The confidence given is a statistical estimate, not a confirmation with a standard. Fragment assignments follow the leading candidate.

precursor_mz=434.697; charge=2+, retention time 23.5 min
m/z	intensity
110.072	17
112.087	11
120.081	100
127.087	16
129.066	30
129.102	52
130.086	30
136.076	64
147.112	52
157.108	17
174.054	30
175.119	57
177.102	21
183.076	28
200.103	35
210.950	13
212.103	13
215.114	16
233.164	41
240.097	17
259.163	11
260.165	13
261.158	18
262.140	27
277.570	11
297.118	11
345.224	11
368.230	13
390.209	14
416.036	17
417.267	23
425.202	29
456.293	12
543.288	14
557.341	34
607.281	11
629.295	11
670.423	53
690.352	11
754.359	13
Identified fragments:
120.081	F immonium
129.102	y1-H2O
130.086	y1-NH3
136.076	Y immonium
147.112	y1
212.103	a2
240.097	b2
262.140	y2
297.118	b3
425.202	y3
629.295	y5
Suggested sequence: [Gln->pyro-Glu]-QQGFYDK
Confidence: high
Mods: cyclisation to pyroglutamate on the N-terminus
Elemental formula: C40H53N9O13
Cleavages seen: 5 of 6
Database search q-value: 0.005
Precursor neutral mass: 867.379 Da
Residues whose order the peaks leave open: Q1-Q2

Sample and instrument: Protease used: trypsin. The spectra come from Q Exactive, and fragmentation was by HCD.